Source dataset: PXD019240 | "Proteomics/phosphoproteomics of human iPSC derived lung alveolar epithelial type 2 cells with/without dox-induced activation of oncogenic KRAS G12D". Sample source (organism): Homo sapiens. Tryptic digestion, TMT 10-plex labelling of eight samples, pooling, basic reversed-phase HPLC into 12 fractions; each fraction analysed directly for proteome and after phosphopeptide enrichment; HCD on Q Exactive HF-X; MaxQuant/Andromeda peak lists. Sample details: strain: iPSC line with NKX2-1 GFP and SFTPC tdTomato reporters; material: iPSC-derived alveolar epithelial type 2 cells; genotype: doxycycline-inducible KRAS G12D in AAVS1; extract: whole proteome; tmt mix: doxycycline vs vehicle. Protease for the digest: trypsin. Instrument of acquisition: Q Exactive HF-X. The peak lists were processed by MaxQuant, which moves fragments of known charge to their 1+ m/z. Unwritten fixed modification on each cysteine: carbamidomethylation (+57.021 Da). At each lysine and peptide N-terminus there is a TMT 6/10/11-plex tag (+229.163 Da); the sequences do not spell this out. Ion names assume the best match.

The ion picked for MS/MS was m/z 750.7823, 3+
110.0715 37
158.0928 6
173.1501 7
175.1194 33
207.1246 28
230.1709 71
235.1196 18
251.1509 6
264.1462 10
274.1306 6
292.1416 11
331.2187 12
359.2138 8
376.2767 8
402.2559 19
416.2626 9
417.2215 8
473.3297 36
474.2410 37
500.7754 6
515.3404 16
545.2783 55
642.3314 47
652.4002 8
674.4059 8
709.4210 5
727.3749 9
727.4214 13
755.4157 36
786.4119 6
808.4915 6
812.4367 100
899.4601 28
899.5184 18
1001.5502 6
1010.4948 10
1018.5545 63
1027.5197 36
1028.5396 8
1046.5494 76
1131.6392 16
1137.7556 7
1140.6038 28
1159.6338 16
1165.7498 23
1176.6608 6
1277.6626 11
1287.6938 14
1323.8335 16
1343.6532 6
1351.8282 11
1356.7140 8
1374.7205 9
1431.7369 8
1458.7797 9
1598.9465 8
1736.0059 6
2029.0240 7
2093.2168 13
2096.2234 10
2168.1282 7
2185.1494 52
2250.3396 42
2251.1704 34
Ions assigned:
y1	376.2767
y2	473.3297
y4	674.4059
y6	899.5184
y10	1598.9465
y11	1736.0059
b1	331.2187
b2	402.2559
b3	515.3404
b4	652.4002
b5	709.4210
b6	808.4915
b7	1165.7498
b8	1351.8282
a7	1137.7556
a8	1323.8335
parent	2250.3396
Imm-H	110.0715
intact tag	230.1709
Peptide: TALHGVKWPQSNPK (0.99)
Modifications: only the fixed ones
Chemical formula: C95[13C]12H171N24[15N]3O25
Theoretical neutral mass: 2249.3253 Da
Precursor mass error: -0.1 ppm
Share of listed intensity explained: 27%
Cleavages seen: 11 of 13
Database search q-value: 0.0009
Source protein: Apoptotic chromatin condensation inducer in the nucleus (ACIN1, Q9UKV3)
Organism: Homo sapiens
Precursor neutral mass: 2249.325 Da
Residues the ladder does not order: P9-Q10, S11-N12